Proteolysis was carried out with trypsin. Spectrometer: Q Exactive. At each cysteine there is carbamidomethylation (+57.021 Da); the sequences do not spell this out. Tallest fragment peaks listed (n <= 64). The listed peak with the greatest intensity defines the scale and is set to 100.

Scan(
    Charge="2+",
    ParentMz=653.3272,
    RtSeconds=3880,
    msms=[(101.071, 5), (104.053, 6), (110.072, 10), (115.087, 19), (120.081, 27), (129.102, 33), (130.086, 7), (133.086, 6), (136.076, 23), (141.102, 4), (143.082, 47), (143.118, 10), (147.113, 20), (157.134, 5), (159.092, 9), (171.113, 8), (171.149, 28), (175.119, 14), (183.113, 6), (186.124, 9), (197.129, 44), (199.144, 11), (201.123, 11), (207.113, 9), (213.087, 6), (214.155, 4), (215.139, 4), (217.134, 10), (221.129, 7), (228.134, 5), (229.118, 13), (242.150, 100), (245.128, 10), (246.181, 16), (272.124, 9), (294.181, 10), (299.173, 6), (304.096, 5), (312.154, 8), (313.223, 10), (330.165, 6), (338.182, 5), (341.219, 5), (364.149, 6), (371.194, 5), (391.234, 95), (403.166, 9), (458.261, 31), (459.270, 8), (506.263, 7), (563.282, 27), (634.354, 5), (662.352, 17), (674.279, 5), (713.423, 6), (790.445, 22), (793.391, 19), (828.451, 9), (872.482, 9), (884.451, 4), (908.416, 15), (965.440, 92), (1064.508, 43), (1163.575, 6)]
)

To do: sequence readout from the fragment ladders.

For precursor m/z 653.3272 and charge 2+: neutral mass 1304.640 Da.

Reading from the C-terminal end, the y series starts at water plus a proton (19.018):
y1 147.113: +128.095 = K
y2 294.181: +147.068 = F
y3 391.234: +97.053 = P
y4 506.263: +115.029 = D
y5 563.282: +57.019 = G
y6 662.352: +99.070 = V
y7 793.391: +131.039 = M
y8 908.416: +115.025 = D
y9 965.440: +57.024 = G
y10 1064.508: +99.068 = V
y11 1163.575: +99.067 = V
MH+ exceeds the last y ion by 142.07, corresponding to possibly A + A

b-ion series, N-terminus onward, starting at 1.007 (a proton):
b2 143.082: +142.075 = possibly A + A
b3 242.150: +99.068 = V
b4 341.219: +99.069 = V

Sequence with mass gaps: [142.075 Da]VVGDMVGDPFK.

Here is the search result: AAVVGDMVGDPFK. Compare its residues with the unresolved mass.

142.075 Da is AA, whose residues add up to 142.074.
The whole peptide comes to 1304.643 Da, against 1304.640 measured.

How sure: 99%
What each peak is:
242.150 b3
391.234 y3
965.440 y9
143.082 b2
1064.508 y10
129.102 y1-H2O
171.149 internal-VV-CO
563.282 y5
120.081 imm(F)
147.113 y1
793.391 y7
115.087 a2
662.352 y6
908.416 y8
199.144 internal-VV
245.128 internal-PF
294.181 y2
143.118 internal-AV-CO
217.134 internal-PF-CO
313.223 a4
272.124 internal-VGD
403.166 internal-VGDM
171.113 internal-AV
506.263 y4
130.086 y1-NH3
213.087 internal-DP
1163.575 y11
104.053 imm(M)
341.219 b4
304.096 internal-GDM
371.194 internal-VVGD
214.155 a3